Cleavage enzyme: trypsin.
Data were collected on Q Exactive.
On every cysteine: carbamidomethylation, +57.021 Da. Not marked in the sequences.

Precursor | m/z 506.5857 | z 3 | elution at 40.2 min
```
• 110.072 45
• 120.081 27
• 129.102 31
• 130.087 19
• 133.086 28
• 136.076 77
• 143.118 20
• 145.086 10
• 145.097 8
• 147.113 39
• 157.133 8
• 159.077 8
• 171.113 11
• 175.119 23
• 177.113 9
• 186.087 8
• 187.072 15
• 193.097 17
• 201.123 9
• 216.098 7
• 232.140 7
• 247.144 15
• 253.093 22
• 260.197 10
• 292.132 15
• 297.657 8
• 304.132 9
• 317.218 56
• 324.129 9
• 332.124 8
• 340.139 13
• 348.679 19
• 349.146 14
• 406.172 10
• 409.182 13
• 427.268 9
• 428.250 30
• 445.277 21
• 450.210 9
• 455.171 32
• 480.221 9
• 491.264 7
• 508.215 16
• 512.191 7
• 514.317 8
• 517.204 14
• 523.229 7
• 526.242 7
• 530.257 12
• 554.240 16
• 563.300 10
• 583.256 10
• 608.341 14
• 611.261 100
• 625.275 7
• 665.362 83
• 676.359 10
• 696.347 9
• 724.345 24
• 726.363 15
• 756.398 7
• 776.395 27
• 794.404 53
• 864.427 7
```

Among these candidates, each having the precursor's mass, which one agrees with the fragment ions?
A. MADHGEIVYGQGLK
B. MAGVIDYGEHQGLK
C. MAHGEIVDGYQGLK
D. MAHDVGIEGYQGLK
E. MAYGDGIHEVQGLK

Option D. Matched b and y ion counts: 7 for A, 4 for B, 7 for C, 11 for D and 4 for E.

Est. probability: 99%
Peak annotations: 110.072 = imm H | 129.102 = y1-18 | 130.087 = y1-17 | 136.076 = imm Y | 143.118 = internal-GI-28 | 147.113 = y1 | 159.077 = internal-EG-28 | 171.113 = internal-GI | 186.087 = internal-QG | 187.072 = internal-EG | 253.093 = internal-HD | 260.197 = y2 | 292.132 = internal-YQ | 317.218 = y3 | 324.129 = internal-AHD | 406.172 = internal-GYQG | 409.182 = internal-HDVG | 427.268 = y4-18 | 428.250 = y4-17 | 445.277 = y4 | 455.171 = b4 | 526.242 = a5 | 554.240 = b5 | 608.341 = y5 | 611.261 = b6 | 665.362 = y6 | 696.347 = a7 | 724.345 = b7 | 776.395 = y7-18 | 794.404 = y7